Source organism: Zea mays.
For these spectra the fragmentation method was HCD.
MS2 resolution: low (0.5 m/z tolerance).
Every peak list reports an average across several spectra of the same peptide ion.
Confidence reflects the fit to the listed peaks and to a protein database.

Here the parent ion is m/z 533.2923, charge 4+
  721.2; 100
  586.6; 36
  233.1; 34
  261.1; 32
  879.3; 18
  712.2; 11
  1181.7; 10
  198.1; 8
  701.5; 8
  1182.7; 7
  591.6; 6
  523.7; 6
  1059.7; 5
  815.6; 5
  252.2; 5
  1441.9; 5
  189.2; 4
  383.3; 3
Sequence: MEITSKPTALDEIDRAVLK (0.90)
Chemical formula: C92H160N24O31S
Calculated mass: 2129.1402 Da
Matched intensity: 82%
Residues the ladder does not order: M1-E2, T4-S5, P7-I13, D14-A16, V17-K19
Interpreted peaks:
y(6) 701.5
y(13)^2 721.2
y(14)^3 523.7
y(16)^2 879.3
b(2) 261.1
b(16)^3 591.6
y(13)-H2O^2 712.2
a(2) 233.1
y(5) or y(10)^2 586.6